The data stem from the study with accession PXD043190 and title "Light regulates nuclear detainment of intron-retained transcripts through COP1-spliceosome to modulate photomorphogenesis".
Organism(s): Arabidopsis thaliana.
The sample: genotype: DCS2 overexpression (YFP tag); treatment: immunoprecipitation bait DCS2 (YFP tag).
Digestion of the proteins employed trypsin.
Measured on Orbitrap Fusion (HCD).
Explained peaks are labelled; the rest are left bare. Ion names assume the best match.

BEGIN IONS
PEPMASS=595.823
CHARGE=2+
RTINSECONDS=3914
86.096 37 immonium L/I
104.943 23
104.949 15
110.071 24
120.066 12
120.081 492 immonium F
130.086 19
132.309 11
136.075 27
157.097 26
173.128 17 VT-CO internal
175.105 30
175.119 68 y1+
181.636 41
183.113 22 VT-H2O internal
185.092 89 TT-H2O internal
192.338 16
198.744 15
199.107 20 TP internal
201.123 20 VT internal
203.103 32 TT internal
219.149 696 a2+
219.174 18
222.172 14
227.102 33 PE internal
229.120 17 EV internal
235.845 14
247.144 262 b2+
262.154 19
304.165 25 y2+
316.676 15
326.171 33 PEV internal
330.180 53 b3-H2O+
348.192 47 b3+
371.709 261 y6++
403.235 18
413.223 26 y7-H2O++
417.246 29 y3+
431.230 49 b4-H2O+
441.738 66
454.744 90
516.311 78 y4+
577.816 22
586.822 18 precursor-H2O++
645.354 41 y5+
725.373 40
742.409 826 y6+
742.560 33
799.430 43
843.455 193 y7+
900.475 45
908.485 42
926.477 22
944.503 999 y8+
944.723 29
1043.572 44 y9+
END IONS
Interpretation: FVTTPEVLER
Certainty: 99%
PTMs: none | Formula: C54H87N13O17 | Matched intensity: 85% | Cleavages seen: 9 of 9 | Precursor neutral mass: 1189.631 Da